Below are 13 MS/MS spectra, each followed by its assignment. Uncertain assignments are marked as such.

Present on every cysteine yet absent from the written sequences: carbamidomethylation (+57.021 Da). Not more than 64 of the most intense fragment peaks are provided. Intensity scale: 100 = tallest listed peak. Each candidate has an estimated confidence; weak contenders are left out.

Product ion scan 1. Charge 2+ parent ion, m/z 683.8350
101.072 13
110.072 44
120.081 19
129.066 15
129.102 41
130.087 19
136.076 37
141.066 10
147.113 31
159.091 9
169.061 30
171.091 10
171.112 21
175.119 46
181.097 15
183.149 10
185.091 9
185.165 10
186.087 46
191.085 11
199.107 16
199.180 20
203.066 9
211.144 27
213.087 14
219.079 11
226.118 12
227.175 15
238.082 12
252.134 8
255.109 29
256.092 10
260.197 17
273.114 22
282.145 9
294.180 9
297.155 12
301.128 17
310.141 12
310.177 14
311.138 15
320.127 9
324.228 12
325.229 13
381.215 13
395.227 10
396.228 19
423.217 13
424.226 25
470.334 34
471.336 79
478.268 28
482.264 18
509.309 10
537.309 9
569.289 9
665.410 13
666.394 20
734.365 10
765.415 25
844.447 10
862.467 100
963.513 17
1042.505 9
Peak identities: y1 147.11; y2 294.18; y3 395.23; y4 482.26; y7 765.42; y8 862.47; y9 963.51; b2 186.09; b3 273.11; y1-18 129.10; y1-17 130.09; y8-18 844.45; y8-17^2 423.22; b2-17 169.06; b3-18 255.11; b3-17 256.09; int(PPS) 282.15; int(SMT) 320.13; int(PPSV) 381.22; int(PPSVST) 569.29; imm(Q) 101.07; imm(F) 120.08
Assignment: GQSMTPPSVSTFK
Chance of being right: 0.99
Close rivals: n/a

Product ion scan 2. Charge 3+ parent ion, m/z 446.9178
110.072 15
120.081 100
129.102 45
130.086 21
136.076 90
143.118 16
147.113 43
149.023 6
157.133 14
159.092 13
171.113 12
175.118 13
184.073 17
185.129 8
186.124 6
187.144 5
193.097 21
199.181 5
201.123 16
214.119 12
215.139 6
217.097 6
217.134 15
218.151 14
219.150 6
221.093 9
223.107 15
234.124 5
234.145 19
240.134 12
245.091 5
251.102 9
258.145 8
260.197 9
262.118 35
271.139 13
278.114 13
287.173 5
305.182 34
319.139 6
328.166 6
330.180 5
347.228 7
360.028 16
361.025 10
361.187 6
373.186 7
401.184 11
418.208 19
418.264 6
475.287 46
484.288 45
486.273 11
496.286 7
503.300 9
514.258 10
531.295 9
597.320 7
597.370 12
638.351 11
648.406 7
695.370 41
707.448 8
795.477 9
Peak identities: y1 147.11; y2 218.15; y3 305.18; y4 418.26; y5 475.29; y6 638.35; y7 695.37; b2 262.12; b3 361.19; b4 418.21; b5 531.30; y1-18 129.10; y1-17 130.09; y2-17 201.12; y3-18 287.17; b2-17 245.09; b4-17 401.18; a2 234.12; a5 503.30; int(GI-28) 143.12; int(GI) 171.11; int(NV-28) 186.12; int(GY-28) 193.10; int(NV) 214.12; int(GY) 221.09; int(GLS-18) 240.13; int(GLS) 258.15; int(NVG) 271.14; int(GYG) 278.11; imm(F) 120.08; imm(Y) 136.08
Assignment: FNVGIIGYGLSAK
Chance of being right: 0.99
Close rivals: n/a

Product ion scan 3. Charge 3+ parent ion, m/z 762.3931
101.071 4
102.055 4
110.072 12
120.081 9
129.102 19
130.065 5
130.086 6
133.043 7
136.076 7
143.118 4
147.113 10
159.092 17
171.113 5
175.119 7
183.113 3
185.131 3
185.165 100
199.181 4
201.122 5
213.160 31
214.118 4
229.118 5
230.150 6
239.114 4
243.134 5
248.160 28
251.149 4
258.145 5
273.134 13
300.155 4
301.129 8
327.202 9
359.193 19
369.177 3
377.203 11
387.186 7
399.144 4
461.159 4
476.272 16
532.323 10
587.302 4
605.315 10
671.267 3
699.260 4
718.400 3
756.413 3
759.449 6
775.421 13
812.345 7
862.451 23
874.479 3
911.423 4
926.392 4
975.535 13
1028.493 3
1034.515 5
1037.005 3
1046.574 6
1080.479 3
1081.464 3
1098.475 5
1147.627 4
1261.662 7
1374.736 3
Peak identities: y1 147.11; y2 248.16; y3 377.20; y4 476.27; y5 605.32; y6 718.40; y7 775.42; y8 862.45; y9 975.54; y10 1046.57; y11 1147.63; y12 1261.66; y13 1374.74; y14^2 756.41; y18^2 1037.01; b2 213.16; b3 327.20; b7 911.42; y1-18 129.10; y1-17 130.09; y2-18 230.15; y3-18 359.19; y5-18 587.30; y18-17^2 1028.49; a2 185.17; int(GL-28) 143.12; int(GL) 171.11; int(LS-18) 183.11; int(LS) 201.12; int(VN) 214.12; int(EV) 229.12; int(TH) 239.11; int(LE) 243.13; int(HL) 251.15; int(LSG) 258.15; int(NW-28) 273.13; int(GLE) 300.16; int(NW) 301.13; int(SGLE) 387.19; int(CTH) 399.14; int(NWC) 461.16; imm(E) 102.06; imm(H) 110.07; imm(C(cam)) 133.04; imm(W) 159.09
Assignment: LVNWCTHLNTALSGLEVETK
Chance of being right: 0.99
Close rivals: n/a

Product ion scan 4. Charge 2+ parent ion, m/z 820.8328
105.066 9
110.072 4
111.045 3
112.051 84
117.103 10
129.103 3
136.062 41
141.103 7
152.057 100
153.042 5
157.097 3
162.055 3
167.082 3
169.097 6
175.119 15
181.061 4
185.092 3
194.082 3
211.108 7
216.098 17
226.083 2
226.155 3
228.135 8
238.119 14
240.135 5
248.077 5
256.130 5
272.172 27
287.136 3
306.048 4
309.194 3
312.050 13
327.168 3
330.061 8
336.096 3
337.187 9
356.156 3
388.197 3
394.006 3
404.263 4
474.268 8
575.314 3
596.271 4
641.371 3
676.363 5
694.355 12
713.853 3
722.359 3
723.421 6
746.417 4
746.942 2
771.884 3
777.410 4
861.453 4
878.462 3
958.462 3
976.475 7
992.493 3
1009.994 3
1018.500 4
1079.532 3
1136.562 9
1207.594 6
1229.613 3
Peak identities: y1 175.12; y3 404.26; b2 216.10; b3 287.14; y7-98 746.42; y8-98 861.45; y9-98 976.48; b4-98 356.16
Assignment: SQAS[Phospho]LDDSSS[Phospho]VTKR
Chance of being right: 0.35
Close rivals: SQAS[Phospho]LDDSS[Phospho]SVTKR (prob. 0.25); SQAS[Phospho]LDDS[Phospho]SSVTKR (prob. 0.25); anything else (prob. 0.15)
The site of the modification is ambiguous.

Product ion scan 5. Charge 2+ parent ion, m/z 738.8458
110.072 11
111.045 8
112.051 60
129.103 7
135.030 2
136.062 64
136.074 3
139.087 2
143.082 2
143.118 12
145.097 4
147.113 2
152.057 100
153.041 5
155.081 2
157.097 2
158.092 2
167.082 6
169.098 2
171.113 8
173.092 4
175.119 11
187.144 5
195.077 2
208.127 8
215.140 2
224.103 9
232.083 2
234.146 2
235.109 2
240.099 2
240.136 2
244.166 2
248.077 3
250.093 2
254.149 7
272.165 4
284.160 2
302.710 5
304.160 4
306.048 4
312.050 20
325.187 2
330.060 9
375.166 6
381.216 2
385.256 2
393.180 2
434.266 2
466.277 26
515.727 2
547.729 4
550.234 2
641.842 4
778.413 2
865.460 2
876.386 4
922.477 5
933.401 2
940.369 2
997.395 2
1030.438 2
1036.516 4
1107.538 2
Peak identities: y1 175.12; y4 466.28; b2 171.11; y1-17 158.09; y9-98 865.46; y10-98 922.48; y11-98 1036.52; b3-18 254.15; b4-18 325.19; b13-98 1107.54; a2 143.12; a3 244.17
Assignment: AVTANGSGSVS[Phospho]PPPR
Chance of being right: 0.80
Close rivals: AVTANGSGS[Phospho]VSPPPR (prob. 0.15)
The site of the modification is ambiguous.

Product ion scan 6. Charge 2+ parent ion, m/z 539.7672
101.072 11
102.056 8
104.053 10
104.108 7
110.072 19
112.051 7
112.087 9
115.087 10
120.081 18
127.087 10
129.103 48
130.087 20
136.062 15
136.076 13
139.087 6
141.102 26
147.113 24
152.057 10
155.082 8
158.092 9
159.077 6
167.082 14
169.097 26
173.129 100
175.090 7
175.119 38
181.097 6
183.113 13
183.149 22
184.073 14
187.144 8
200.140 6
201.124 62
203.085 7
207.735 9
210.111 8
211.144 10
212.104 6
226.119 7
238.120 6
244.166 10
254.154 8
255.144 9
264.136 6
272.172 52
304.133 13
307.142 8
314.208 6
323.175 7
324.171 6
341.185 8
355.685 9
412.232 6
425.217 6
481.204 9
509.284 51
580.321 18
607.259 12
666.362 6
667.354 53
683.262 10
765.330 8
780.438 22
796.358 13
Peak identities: y1 175.12; y2 272.17; y5 607.26; y5^2 304.13; y7 765.33; b2 201.12; b3 314.21; y1-17 158.09; y2-17 255.14; y4-98 412.23; y5-98 509.28; y6-98 580.32; y7-98 667.35; y8-98 780.44; b2-18 183.11; a2 173.13; int(AP-28) 141.10; int(SA) 159.08; int(AP) 169.10; imm(R-17) 112.09
Assignment: SLLSAPAS[Phospho]PR
Chance of being right: 0.99
Close rivals: n/a

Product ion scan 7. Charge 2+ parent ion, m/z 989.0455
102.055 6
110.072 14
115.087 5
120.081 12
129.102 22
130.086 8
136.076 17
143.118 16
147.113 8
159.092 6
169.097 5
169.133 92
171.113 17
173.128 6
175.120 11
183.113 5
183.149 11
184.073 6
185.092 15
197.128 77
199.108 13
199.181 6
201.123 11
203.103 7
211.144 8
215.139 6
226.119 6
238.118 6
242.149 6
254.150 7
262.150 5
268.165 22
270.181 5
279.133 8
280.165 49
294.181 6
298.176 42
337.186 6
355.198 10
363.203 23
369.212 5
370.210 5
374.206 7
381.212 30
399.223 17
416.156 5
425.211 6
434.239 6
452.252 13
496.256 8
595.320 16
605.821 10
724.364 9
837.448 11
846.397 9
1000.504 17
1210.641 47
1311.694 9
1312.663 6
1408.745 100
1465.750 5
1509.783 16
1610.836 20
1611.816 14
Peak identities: y1 175.12; y2 262.15; y3 425.21; y4 496.26; y5 595.32; y6 724.36; y7 837.45; y8 1000.50; y10 1210.64; y10^2 605.82; y11 1311.69; y12 1408.75; y13 1509.78; y14 1610.84; b2 171.11; b3 268.17; a2 143.12; int(PVT-18) 280.17; int(PVT) 298.18; int(PIY) 374.21; int(PVTT) 399.22; imm(E) 102.06; imm(Y) 136.08
Assignment: AVPVTTPTPIYLEVAYSR
Chance of being right: 0.90
Close rivals: n/a

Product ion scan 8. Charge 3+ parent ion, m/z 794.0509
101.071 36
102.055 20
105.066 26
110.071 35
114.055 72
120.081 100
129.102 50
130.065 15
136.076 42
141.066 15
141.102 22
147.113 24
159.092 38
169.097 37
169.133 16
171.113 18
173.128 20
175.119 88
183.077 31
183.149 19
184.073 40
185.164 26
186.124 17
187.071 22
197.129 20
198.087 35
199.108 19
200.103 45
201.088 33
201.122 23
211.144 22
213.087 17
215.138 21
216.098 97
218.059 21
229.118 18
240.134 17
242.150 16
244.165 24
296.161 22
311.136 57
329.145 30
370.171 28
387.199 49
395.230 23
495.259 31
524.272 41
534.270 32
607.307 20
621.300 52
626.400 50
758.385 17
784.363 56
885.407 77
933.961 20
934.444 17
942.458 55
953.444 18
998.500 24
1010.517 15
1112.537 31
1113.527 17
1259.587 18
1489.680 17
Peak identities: y1 175.12; y3 387.20; y4 534.27; y5 621.30; y6 784.36; y7 885.41; y8 998.50; y9 1112.54; y10 1259.59; y12 1489.68; y16^2 942.46; b1 114.06; b2 201.09; b3 329.15; y3-17 370.17; y16-17^2 933.96; b2-18 183.08; b3-18 311.14; int(PA-28) 141.10; int(PA) 169.10; int(PT-28) 171.11; int(TV-28) 173.13; int(LT-18) 197.13; int(SQ-18) 198.09; int(PT) 199.11; int(TV) 201.12; int(PD) 213.09; int(LT) 215.14; int(SQ) 216.10; int(VE) 229.12; int(PPT) 296.16; int(PPTV) 395.23; int(PPTVE) 524.27; imm(Q) 101.07; imm(E) 102.06; imm(F) 120.08; imm(Y) 136.08
Assignment: [Acetyl]-ASQPAPPTVETFNLTYSFPDR
Chance of being right: 0.99
Close rivals: n/a

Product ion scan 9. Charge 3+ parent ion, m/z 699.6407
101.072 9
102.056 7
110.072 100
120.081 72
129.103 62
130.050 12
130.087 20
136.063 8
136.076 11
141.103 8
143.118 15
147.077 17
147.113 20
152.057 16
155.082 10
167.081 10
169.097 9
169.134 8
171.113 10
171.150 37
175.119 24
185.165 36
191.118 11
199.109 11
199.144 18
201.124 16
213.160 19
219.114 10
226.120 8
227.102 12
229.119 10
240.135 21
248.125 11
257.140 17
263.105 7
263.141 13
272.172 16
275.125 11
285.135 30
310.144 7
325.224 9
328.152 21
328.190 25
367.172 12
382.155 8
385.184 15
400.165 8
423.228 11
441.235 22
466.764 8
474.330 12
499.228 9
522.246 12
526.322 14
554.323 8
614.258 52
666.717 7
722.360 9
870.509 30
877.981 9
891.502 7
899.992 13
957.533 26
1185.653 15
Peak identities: y1 147.08; y2 248.13; y3 385.18; y4 522.25; y6 722.36; b2 285.14; b3 400.17; b4 499.23; b5 614.26; y1-17 130.05; y3-18 367.17; b3-18 382.16; a2 257.14; imm(Q) 101.07; imm(E) 102.06; imm(H) 110.07; imm(F) 120.08
Assignment: HFDVDPASLS[Phospho]PESIHHTQ
Chance of being right: 0.75
Close rivals: HFDVDPAS[Phospho]LSPESIHHTQ (prob. 0.20)
The site of the modification is ambiguous.

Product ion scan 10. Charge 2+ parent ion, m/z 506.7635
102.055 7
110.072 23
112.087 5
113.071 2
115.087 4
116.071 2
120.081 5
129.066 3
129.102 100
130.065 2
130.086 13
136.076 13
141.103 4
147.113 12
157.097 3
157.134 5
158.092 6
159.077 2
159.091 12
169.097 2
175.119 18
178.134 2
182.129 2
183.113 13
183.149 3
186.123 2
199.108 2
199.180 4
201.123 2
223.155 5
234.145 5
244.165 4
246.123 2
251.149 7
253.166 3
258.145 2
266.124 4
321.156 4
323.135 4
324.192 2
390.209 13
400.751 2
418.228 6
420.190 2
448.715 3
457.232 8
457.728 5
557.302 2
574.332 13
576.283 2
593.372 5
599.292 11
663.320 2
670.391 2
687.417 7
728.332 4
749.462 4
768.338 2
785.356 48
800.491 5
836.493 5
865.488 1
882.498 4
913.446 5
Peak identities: y1 175.12; y4 599.29; y5 728.33; y6 785.36; y7 913.45; y7^2 457.23; y1-17 158.09; y2-17 321.16; y6-17 768.34; y7-17^2 448.72; b4-17^2 199.11; imm(E) 102.06; imm(R-17) 112.09; imm(F) 120.08; imm(Y) 136.08
Assignment: VKGENFYR
Chance of being right: 0.99
Close rivals: n/a

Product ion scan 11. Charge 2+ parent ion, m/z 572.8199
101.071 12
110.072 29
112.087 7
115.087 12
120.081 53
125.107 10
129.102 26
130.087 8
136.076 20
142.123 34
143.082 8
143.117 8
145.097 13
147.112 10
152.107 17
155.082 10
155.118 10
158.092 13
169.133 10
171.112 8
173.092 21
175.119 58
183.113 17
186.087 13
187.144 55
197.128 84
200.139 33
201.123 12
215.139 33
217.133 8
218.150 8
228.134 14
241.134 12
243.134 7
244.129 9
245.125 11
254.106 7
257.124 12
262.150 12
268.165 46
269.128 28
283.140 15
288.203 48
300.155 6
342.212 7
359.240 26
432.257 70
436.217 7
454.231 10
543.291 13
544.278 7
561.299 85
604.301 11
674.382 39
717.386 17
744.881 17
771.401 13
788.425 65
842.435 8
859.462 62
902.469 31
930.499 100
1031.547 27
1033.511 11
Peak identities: y1 175.12; y2 262.15; y4 432.26; y5 561.30; y6 674.38; y7 788.43; y8 859.46; y9 930.50; y10 1031.55; b2 215.14; y1-17 158.09; y2-17 245.13; y5-18 543.29; y7-17 771.40; y8-17 842.44; b2-18 197.13; b3-18 268.17; b5-17 454.23; a2 187.14; int(AA-28) 115.09; int(AA) 143.08; int(GL-28) 143.12; int(TA-28) 145.10; int(TA-18) 155.08; int(GL) 171.11; int(TA) 173.09; int(LS-18) 183.11; int(AN) 186.09; int(NI-28) 200.14; int(LS) 201.12; int(NI) 228.13; int(IE) 243.13; int(TAA) 244.13; int(AAN) 257.12; int(IEG) 300.16; imm(R-17) 112.09
Assignment: LTAANIEGLSR
Chance of being right: 0.99
Close rivals: n/a

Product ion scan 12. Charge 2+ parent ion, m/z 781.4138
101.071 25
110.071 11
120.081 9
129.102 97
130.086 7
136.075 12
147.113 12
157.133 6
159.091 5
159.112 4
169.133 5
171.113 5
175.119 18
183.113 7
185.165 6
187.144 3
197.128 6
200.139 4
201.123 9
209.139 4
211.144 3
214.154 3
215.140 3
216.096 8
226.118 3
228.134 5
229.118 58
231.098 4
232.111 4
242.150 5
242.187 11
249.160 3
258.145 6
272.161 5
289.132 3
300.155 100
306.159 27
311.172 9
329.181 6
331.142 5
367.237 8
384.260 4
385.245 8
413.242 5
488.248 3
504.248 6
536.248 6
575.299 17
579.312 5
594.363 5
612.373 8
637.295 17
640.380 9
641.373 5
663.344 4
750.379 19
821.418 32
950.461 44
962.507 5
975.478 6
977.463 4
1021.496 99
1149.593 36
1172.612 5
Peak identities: y1 175.12; y2 306.16; y4 536.25; y5 637.30; y6 750.38; y7 821.42; y8 950.46; y9 1021.50; y10 1149.59; y10^2 575.30; b2 229.12; b3 300.16; b4 413.24; b6 612.37; y2-17 289.13; b6-18 594.36; a2 201.12; a3 272.16; a4 385.25; int(IT-28) 187.14; int(IT-18) 197.13; int(KA) 200.14; int(IT) 215.14; int(TE) 231.10; int(LK) 242.19; int(KAE-18) 311.17; int(KAE) 329.18; int(ALKA) 384.26
Assignment: IDALKAEAITTEMR
Chance of being right: 0.99
Close rivals: n/a

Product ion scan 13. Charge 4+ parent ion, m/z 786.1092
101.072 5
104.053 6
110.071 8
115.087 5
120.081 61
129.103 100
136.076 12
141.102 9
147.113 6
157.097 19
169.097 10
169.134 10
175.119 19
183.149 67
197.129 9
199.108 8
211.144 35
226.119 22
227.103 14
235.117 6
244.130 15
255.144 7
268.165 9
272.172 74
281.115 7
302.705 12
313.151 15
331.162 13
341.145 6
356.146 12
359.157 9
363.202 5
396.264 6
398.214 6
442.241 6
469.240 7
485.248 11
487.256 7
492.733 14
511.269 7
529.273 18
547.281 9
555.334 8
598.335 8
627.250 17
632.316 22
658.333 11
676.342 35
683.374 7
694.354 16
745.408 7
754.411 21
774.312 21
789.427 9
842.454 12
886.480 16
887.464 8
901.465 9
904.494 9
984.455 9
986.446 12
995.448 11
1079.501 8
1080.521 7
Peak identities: y1 175.12; y2 272.17; y5 627.25; y6 774.31; y8 984.46; y8^2 492.73; b2 157.10; b3 244.13; b4 359.16; b5 487.26; b7 683.37; b8 754.41; b19^2 995.45; b21^2 1079.50; y2-17 255.14; y4-98 442.24; y5-98 529.27; y6-98 676.34; y7-98 789.43; y8-98 886.48; b3-18 226.12; b4-18 341.15; b5-18 469.24; b19-18^2 986.45; a2 129.10; a4 331.16; int(AP-28) 141.10; int(AP) 169.10; int(PV-28) 169.13; int(PL-28) 183.15; int(PV) 197.13; int(TP) 199.11; int(PL) 211.14; int(PE) 227.10; int(PH) 235.12; int(PVA) 268.17; int(PEE) 356.15; int(KPVA) 396.26; imm(M) 104.05; imm(H) 110.07; imm(F) 120.08
Assignment: GVSDKPVAPEEMSPHPDDTPAPLFSTS[Phospho]PR
Chance of being right: 0.90
Close rivals: GVSDKPVAPEEMSPHPDDTPAPLFST[Phospho]SPR (prob. 0.05)
The site of the modification is ambiguous.

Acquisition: Organism: Neurospora crassa. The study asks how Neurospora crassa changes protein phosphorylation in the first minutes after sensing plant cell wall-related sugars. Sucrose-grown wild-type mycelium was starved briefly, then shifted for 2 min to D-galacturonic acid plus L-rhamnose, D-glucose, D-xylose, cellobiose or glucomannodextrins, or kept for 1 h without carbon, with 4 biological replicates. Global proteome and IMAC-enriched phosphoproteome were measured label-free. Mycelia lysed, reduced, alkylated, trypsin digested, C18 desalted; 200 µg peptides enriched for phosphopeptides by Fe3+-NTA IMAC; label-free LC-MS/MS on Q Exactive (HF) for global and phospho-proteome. For digestion, trypsin was used.